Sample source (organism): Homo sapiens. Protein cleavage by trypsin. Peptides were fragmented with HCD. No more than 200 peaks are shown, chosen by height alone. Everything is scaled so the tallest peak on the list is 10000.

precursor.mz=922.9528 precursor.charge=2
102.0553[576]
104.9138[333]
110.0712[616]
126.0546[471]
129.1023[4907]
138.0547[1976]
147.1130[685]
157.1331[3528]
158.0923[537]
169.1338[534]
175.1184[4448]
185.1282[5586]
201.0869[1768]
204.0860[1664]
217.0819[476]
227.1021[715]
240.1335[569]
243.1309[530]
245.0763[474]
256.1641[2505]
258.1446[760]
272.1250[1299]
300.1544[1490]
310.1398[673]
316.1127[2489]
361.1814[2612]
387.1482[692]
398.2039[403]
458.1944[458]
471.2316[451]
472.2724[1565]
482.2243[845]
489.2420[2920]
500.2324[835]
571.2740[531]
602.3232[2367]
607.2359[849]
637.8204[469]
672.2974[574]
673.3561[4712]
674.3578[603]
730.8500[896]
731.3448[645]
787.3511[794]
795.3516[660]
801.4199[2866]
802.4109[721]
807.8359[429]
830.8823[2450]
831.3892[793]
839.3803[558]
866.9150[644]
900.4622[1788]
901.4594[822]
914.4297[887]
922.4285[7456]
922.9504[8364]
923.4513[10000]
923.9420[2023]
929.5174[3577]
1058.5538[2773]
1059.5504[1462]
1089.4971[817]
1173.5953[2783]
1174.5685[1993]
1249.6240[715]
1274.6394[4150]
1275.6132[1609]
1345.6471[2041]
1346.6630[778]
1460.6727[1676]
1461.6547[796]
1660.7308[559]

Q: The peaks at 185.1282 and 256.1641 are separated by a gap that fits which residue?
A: That is a gap of 71.0359, so it matches alanine (A) (residue mass 71.0371).

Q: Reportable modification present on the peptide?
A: Yes. What should be reported: deamidation on N8.

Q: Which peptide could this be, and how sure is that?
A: LAAEDATN[Deamidated]EKQALQGER - 99%

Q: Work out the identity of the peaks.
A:
| m/z | ion |
|---|---|
| 923.4513 | precursor²⁺ isotope |
| 922.9504 | precursor²⁺ |
| 185.1282 | b2 |
| 673.3561 | y6 |
| 175.1184 | y1 |
| 1274.6394 | y11 |
| 929.5174 | y8 |
| 157.1331 | a2 |
| 489.2420 | y4 |
| 801.4199 | y7 |
| 1173.5953 | y10 |
| 1058.5538 | y9 |
| 361.1814 | y3 |
| 256.1641 | b3 |
| 316.1127 | int. AED |
| 830.8823 | y15²⁺ |
| 602.3232 | y5 |
| 1345.6471 | y12 |
| 201.0869 | int. AE |
| 1460.6727 | y13 |
| 1059.5504 | y9 isotope |
| 272.1250 | int. AAE |
| 730.8500 | y13²⁺ |
| 914.4297 | precursor-NH3²⁺ |
| 482.2243 | b5-H2O |
| 500.2324 | b5 |
| 787.3511 | b8 |
| 831.3892 | y15²⁺ isotope |
| 258.1446 | int. EK |
| 387.1482 | int. AAED |
| 674.3578 | y6 isotope |
| 102.0553 | imm(E) |
| 240.1335 | int. EK-H2O |
| 158.0923 | y1-NH3 |
| 571.2740 | b6 |
| 217.0819 | int. TN[Deamidated] |
| 245.0763 | int. ED |
| 637.8204 | y11²⁺ |
| 471.2316 | y4-H2O |

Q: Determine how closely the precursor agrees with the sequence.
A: The calculated m/z equals 922.9529; accordingly, the error equals -0.1 ppm.